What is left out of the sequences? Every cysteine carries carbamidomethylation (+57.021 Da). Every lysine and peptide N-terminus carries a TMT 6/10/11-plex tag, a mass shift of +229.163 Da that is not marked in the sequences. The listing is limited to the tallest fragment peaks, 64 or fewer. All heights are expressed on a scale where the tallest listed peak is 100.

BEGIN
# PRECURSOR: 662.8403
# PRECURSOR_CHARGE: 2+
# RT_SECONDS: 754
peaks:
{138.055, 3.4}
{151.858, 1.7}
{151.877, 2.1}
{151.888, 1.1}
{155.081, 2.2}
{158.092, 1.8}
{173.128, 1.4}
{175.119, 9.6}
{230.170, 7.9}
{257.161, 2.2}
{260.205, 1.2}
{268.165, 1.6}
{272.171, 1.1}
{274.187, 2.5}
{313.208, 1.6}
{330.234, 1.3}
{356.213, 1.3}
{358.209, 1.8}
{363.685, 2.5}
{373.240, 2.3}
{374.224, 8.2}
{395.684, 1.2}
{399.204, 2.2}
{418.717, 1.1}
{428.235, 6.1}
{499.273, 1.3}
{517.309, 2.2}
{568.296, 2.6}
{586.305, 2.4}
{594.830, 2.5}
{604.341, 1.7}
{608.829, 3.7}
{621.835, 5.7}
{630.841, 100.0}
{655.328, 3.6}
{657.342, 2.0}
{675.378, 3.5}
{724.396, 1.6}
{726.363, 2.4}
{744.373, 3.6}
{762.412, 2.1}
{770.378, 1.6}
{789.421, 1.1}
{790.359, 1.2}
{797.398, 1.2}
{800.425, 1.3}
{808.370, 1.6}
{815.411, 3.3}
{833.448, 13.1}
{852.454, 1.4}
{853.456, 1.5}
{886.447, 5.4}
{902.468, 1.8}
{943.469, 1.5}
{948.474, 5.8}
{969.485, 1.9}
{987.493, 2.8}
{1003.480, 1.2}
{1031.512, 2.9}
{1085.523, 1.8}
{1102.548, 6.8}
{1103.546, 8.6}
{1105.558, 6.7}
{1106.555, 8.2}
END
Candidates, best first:
1. M(+15.99)DASASAATVR	99%
Theoretical neutral mass: 1323.6656 Da
Mass error: +0.4 ppm
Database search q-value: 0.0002
From protein: Aflatoxin B1 aldehyde reductase member 2 (Akr7a2, Q8CG45)
Location: 59-69
Measured neutral mass: 1323.666 Da
Stretches of unproven order: A7-T9
Marked peaks:
y(1): 175.12
y(2): 274.19
y(5): 517.31
y(6): 604.34
y(7): 675.38
y(8): 762.41
y(9): 833.45
y(10): 948.47
b(6): 808.37
y(1)-NH3: 158.09
y(2)-NH3: 257.16
y(3)-NH3: 358.21
b(2)-CH4SO: 428.24
b(3)-CH4SO: 499.27
b(4)-CH4SO: 586.31
b(5)-CH4SO: 657.34
b(6)-CH4SO: 744.37
b(6)-H2O: 790.36
b(7)-CH4SO: 815.41
b(8)-CH4SO: 886.45
b(9)-CH4SO: 987.49
precursor-CH4SO++: 630.84
intact tag: 230.17

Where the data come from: The sample originates from Rattus norvegicus. Recorded for this sample: material: whole brain. Digestion: trypsin. Instrument: Orbitrap Fusion (fragmentation by HCD).